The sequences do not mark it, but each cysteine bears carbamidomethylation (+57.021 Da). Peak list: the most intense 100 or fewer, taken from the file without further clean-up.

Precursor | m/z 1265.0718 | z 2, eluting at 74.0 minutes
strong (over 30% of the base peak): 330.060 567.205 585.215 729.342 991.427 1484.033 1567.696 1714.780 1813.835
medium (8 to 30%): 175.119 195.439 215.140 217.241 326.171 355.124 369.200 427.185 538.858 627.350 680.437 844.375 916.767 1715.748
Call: EAGDETIVFTNFVDFDSSWGHR [probable]
Elemental formula: C113H157N29O38 | Precursor mass error: +1.8 ppm | Intensity explained: 63% | Bonds covered: 8 of 21 | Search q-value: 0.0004 | Observed mass: 2528.129 Da | Residues whose order the peaks leave open: E1-I7, T10-D14, S17-W19, G20-H21
Matched peaks: 1714.780 is y14, 1813.835 is y15, 729.342 is y6, 585.215 is b6-H2O, 991.427 is y8, 1567.696 is y13, 355.124 is b4-H2O, 215.140 is int(TI), 369.200 is y3, 844.375 is y7, 175.119 is y1

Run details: The digestion used trypsin.